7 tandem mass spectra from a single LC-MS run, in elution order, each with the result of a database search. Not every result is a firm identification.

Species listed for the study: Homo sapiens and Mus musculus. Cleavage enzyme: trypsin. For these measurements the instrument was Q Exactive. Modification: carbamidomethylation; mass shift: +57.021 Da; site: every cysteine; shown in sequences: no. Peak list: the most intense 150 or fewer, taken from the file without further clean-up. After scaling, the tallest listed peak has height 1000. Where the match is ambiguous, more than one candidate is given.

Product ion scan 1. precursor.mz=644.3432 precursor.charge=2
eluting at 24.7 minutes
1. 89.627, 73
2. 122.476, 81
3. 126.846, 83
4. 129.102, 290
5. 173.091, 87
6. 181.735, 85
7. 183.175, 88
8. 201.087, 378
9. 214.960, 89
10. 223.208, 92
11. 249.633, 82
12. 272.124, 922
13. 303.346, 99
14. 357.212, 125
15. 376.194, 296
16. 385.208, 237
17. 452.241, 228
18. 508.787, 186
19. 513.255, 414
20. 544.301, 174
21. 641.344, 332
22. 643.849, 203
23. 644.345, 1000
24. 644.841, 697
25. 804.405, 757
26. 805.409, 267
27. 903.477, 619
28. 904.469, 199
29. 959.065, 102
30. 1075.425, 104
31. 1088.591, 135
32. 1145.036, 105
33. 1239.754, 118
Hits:
1) AEAIVYKHGSGR [0.99]
Fragment matches: y4 (376.194), y5 (513.255), y6 (641.344), y7 (804.405), y8 (903.477), y8^2+ (452.241), y9^2+ (508.787), y10^2+ (544.301), b2 (201.087), b3 (272.124), b4 (385.208), a2 (173.091), a4 (357.212), parent^2+ (644.345), parent^2+ 13C (644.841), y7 13C (805.409)

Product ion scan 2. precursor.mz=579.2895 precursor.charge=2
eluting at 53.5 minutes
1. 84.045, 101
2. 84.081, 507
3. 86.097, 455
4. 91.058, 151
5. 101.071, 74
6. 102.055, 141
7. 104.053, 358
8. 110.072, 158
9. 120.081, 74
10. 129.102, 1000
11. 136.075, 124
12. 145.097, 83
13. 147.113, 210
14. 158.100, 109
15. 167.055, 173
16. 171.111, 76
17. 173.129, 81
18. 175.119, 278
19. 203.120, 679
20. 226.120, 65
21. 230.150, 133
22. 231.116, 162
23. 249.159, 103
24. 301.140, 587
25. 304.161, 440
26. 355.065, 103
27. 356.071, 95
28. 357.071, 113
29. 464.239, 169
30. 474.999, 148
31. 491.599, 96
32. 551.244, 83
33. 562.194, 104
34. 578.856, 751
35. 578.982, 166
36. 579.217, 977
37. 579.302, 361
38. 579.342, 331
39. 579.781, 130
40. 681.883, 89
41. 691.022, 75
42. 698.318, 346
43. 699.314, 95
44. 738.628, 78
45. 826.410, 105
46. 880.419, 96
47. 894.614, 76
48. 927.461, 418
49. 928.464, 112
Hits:
1) MVTKFGMSEK [0.99]
Fragment matches: y1 (147.113), y5 (551.244), y6 (698.318), y7 (826.410), y8 (927.461), y8^2+ (464.239), b2 (231.116), y1-H2O (129.102), a2 (203.120), imm E-H2O (84.045), imm K-NH3 (84.081), imm E (102.055), imm M (104.053), imm F (120.081), y8 13C (928.464)

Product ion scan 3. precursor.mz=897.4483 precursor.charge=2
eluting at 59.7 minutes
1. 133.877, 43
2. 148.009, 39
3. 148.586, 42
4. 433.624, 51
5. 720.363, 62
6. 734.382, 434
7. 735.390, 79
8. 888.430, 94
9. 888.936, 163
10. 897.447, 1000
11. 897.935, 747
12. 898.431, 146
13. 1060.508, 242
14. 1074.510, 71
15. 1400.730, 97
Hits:
1) VRYSLDPENPTKSCK [0.60]
Fragment matches: y6 (720.363), y9 (1060.508), b6 (734.382), b9 (1074.510), b12 (1400.730), parent-H2O^2+ (888.430), parent-NH3^2+ (888.936), parent^2+ (897.447), b6 13C (735.390)

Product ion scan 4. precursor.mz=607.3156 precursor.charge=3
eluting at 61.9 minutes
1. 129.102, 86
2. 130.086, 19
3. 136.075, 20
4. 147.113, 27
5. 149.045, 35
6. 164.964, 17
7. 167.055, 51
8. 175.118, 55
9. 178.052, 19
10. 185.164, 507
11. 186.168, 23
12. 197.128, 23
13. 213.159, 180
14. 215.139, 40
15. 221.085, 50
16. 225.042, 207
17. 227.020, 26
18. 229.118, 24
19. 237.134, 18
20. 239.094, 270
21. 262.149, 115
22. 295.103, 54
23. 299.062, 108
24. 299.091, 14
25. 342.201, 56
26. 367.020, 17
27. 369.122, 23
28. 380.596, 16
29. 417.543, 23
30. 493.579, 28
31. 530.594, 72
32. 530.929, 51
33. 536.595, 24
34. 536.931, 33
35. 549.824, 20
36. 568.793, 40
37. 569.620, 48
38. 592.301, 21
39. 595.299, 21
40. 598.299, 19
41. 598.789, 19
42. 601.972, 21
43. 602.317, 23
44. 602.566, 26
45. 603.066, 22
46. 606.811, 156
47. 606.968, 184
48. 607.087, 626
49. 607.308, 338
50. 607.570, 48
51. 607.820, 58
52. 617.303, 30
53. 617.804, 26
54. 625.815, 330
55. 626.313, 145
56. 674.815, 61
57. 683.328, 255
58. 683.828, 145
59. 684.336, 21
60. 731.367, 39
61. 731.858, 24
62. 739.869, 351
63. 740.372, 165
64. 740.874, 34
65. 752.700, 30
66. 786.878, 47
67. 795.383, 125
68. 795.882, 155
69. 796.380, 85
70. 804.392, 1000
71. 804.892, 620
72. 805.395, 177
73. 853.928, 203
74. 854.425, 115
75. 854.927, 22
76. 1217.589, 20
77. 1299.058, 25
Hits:
1) LVEIDNGKQREFESR [0.99]
Fragment matches: y1 (175.118), y2 (262.149), y9^2+ (568.793), y10^2+ (625.815), y11^2+ (683.328), y12^2+ (739.869), y12^3+ (493.579), y13^2+ (804.392), y13^3+ (536.595), y14^2+ (853.928), y14^3+ (569.620), b2 (213.159), b3 (342.201), y10-NH3^2+ (617.303), y11-NH3^2+ (674.815), y13-H2O^2+ (795.383), y13-NH3^2+ (795.882), a2 (185.164), VE internal (229.118), a2 13C (186.168), y13^3+ 13C (536.931), y10-NH3^2+ 13C (617.804), y10^2+ 13C (626.313), y11^2+ 13C (683.828), y12^2+ 13C (740.372), y12^2+ 13C2 (740.874), y13-NH3^2+ 13C (796.380), y13^2+ 13C (804.892), y13^2+ 13C2 (805.395), y14^2+ 13C (854.425), y14^2+ 13C2 (854.927)

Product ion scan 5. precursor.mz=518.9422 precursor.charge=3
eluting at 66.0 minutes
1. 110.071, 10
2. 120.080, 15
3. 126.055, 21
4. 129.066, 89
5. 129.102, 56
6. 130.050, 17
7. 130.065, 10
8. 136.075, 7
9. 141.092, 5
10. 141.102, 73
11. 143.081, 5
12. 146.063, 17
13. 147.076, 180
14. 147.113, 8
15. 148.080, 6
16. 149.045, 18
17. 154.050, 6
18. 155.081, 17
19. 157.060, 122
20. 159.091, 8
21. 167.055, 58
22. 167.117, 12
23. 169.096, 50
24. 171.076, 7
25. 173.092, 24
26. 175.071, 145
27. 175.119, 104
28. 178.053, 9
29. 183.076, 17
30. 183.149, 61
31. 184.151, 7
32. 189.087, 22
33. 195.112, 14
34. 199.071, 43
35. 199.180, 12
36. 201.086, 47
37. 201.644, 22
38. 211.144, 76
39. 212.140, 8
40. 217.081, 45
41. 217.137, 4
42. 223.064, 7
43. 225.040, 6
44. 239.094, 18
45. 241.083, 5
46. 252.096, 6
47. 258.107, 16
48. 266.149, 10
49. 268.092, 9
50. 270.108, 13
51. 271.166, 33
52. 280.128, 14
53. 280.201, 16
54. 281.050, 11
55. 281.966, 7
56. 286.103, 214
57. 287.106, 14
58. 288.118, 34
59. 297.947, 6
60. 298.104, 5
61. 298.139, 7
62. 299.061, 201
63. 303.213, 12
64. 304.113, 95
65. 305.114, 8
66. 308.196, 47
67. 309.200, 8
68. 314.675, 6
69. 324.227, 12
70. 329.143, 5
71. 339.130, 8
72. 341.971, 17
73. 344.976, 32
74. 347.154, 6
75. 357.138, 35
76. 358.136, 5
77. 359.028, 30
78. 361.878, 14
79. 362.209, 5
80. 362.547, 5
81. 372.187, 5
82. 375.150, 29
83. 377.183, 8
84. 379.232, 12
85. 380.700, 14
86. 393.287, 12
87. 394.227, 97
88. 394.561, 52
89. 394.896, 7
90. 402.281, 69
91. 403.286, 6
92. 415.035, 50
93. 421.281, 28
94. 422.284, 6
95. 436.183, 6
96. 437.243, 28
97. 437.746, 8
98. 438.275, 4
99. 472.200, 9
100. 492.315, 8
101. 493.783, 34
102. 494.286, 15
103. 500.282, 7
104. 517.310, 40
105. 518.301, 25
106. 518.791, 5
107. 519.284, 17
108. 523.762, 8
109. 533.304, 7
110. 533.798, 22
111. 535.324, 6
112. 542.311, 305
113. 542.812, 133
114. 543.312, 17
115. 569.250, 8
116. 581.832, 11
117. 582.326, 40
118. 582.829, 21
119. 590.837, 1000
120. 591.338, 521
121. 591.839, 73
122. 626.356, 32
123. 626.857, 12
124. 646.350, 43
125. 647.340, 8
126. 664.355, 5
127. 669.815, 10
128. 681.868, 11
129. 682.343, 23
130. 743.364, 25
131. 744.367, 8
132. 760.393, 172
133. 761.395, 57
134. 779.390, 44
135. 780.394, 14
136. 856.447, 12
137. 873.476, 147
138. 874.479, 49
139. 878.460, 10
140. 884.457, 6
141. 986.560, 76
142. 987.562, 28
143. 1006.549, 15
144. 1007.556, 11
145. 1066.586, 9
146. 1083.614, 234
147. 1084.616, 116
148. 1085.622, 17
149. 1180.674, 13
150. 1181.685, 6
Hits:
1) IIM(+15.99)KEEIIPCHR [0.90]
Fragment matches: y1 (175.119), y5 (682.343), b6 (760.393), b6^2+ (380.700), b7 (873.476), b7^2+ (437.243), b8 (986.560), b8^2+ (493.783), b9 (1083.614), b9^2+ (542.311), b6-NH3 (743.364), b6-NH3^2+ (372.187), b7-NH3 (856.447), b9-NH3 (1066.586), b9-H2O^2+ (533.304), b9-NH3^2+ (533.798), a2 (199.180), IIP internal (324.227), imm H (110.071), b7^2+ 13C (437.746), b8^2+ 13C (494.286), b9^2+ 13C (542.812), b9^2+ 13C2 (543.312), b6-NH3 13C (744.367), b6 13C (761.395), b7 13C (874.479), b8 13C (987.562), b9 13C (1084.616), b9 13C2 (1085.622)

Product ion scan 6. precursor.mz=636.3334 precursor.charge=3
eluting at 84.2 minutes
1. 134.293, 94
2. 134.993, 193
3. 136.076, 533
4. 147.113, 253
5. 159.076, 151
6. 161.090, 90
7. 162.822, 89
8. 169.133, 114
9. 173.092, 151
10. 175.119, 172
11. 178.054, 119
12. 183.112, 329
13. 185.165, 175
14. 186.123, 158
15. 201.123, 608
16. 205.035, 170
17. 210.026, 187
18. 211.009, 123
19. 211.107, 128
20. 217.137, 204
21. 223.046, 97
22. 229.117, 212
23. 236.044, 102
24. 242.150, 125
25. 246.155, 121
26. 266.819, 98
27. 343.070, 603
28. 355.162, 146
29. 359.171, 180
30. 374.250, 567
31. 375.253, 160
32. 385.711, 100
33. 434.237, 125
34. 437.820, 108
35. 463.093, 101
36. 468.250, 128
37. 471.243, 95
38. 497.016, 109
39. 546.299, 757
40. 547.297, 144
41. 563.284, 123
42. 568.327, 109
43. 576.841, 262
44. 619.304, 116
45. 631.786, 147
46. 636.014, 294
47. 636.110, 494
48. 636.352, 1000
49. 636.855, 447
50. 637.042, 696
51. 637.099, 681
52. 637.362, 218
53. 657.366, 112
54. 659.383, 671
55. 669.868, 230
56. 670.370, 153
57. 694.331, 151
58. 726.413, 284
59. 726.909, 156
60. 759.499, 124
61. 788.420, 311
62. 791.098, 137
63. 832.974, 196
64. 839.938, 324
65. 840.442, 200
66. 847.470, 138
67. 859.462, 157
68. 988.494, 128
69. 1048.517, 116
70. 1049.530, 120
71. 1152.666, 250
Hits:
1) EVSGIKAAYEAELGDARK [0.90]
Fragment matches: y1 (147.113), y3 (374.250), y5 (546.299), y6 (659.383), y7 (788.420), y8 (859.462), y9 (988.494), y16^2+ (839.938), b2 (229.117), b10 (1048.517), y7-H2O^2+ (385.711), b2-H2O (211.107), b4-H2O (355.162), b5-H2O (468.250), a2 (201.123), KAAY internal (434.237), imm Y (136.076), y3 13C (375.253), y16^2+ 13C (840.442), b10 13C (1049.530)

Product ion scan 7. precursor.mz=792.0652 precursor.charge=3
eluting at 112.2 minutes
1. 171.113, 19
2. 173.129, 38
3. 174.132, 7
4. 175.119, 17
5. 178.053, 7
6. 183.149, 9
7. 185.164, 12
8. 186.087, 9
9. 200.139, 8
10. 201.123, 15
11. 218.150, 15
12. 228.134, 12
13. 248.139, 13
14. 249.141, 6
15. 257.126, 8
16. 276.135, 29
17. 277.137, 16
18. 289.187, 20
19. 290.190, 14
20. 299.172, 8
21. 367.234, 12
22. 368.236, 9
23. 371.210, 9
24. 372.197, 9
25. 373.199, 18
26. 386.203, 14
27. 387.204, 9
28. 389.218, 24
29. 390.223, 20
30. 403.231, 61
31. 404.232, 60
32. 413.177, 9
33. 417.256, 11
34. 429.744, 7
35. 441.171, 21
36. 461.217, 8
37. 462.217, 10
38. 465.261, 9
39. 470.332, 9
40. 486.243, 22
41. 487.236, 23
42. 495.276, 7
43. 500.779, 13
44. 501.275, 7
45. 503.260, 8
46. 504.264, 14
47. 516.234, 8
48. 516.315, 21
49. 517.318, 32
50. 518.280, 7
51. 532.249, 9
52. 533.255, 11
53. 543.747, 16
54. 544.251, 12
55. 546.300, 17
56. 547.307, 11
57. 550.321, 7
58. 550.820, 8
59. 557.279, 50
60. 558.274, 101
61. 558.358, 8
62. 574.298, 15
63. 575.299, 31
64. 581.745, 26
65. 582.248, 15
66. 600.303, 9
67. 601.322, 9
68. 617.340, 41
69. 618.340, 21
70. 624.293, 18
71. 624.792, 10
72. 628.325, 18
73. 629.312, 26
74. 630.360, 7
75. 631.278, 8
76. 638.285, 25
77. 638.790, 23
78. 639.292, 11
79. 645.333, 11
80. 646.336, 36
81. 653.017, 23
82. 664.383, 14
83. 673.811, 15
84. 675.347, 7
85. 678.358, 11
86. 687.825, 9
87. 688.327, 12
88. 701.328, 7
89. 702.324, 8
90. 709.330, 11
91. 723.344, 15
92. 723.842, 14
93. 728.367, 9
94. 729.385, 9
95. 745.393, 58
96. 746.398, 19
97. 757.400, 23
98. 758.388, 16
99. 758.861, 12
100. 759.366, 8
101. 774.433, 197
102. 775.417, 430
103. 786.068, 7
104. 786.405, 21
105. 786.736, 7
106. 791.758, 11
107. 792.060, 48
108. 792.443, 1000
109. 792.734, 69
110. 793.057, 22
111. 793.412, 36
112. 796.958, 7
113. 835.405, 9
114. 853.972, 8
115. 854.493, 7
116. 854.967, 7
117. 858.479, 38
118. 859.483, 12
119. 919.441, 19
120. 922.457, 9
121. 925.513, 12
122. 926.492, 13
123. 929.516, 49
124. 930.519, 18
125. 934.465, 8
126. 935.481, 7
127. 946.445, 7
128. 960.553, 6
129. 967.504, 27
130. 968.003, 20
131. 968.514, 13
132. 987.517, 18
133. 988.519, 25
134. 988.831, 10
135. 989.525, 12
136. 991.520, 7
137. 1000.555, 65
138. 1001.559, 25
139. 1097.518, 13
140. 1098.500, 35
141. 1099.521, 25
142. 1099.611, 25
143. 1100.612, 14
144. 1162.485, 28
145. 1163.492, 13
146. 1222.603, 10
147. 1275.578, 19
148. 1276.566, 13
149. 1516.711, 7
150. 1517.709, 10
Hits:
1) STDHPKYSDMIVAAIQAEKNR [0.99]
Fragment matches: y1 (175.119), y3 (417.256), y4 (546.300), y5 (617.340), y6 (745.393), y6^2+ (373.199), y7 (858.479), y7^2+ (429.744), y8 (929.516), y8^2+ (465.261), y9 (1000.555), y9^2+ (500.779), y10 (1099.611), y10^2+ (550.321), y17^2+ (967.504), b4 (441.171), b9^2+ (516.234), b10 (1162.485), b10^2+ (581.745), b11 (1275.578), b11^2+ (638.285), b12^2+ (687.825), b13^2+ (723.344), b14 (1516.711), b14^2+ (758.861), y5-NH3 (600.303), y6-NH3 (728.367), a4 (413.177), parent-H2O^3+ (786.068), parent-NH3^3+ (786.405), parent^3+ (792.060), PKY internal (389.218), y4 13C (547.307), y10^2+ 13C (550.820), b10^2+ 13C (582.248), y5 13C (618.340), b11^2+ 13C (638.790), b11^2+ 13C2 (639.292), b12^2+ 13C (688.327), b13^2+ 13C (723.842), y6 13C (746.398), b14^2+ 13C (759.366), parent-NH3^3+ 13C (786.736), y7 13C (859.483), y8 13C (930.519), y17^2+ 13C (968.003), y9 13C (1001.559), y10 13C (1100.612), b10 13C (1163.492), b14 13C (1517.709)